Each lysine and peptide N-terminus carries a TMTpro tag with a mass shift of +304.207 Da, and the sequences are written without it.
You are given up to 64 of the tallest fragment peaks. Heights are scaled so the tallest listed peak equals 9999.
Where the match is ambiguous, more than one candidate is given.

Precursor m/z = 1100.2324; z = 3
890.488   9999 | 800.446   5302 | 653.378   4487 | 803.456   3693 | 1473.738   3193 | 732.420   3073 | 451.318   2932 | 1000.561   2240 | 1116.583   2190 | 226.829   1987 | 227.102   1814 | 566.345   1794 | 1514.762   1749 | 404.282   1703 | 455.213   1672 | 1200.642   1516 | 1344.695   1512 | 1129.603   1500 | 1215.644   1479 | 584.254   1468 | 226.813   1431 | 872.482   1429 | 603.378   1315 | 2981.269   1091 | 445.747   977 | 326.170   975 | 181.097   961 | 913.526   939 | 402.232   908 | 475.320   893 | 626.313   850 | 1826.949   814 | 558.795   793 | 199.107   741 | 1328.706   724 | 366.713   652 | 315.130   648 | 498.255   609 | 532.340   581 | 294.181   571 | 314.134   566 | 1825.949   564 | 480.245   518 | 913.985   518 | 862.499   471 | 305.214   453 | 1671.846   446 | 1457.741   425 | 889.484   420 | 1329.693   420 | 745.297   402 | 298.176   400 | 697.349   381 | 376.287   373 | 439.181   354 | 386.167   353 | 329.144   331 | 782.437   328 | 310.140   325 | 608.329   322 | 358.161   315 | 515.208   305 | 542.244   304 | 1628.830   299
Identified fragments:
- b7, 890.488
- y4, 800.446
- y3, 653.378
- b6, 803.456
- b12, 1473.738
- b5, 732.420
- y1, 451.318
- y6, 1000.561
- b9, 1116.583
- int. PE, 227.102
- y2, 566.345
- y11, 1514.762
- b1, 404.282
- int. PEVE, 455.213
- y8, 1200.642
- b11, 1344.695
- y7, 1129.603
- b10, 1215.644
- int. PEVEE, 584.254
- b7-18, 872.482
- b4, 603.378
- int. PEV, 326.170
- int. PT-18, 181.097
- y5, 913.526
- b2, 475.320
- int. PTIGEQ, 626.313
- y14 M+1, 1826.949
- int. PT, 199.107
- y9, 1328.706
- int. GEQ, 315.130
- int. PTIGE, 498.255
- b3, 532.340
- int. SPE, 314.134
- y14, 1825.949
- a7, 862.499
- cleaved tag, 305.214
- b14, 1671.846
- y10, 1457.741
- a1, 376.287
- int. GEQA, 386.167
- int. EQA, 329.144
- y4-18, 782.437
- int. EVE, 358.161
Best match: VAGAEASPEVEEPTIGEQAESLFSDK, probability 0.99
PTMs: only the fixed ones
Formula: C131[13C]14H230N30[15N]4O52
Calculated mass: 3297.6749 Da
Mass error: +0.1 ppm
Intensity explained: 84%
Bonds covered: 23 of 25
Organism: Bdellovibrio bacteriovorus
Neutral mass: 3297.675 Da
Residues the ladder does not order: P8-E9, P13-T14

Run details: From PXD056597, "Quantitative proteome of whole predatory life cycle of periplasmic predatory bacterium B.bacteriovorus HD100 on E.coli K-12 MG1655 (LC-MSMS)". The material is from Bdellovibrio bacteriovorus HD100. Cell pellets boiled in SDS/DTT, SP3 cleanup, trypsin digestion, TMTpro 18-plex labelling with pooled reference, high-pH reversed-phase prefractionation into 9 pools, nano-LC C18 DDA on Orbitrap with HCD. Recorded for this sample: strain: HD100 and K-12 MG1655; material: cell pellet; genotype: wild type; medium: Ca/HEPES buffer. Protease: trypsin. Instrument for these spectra: Orbitrap Fusion Lumos.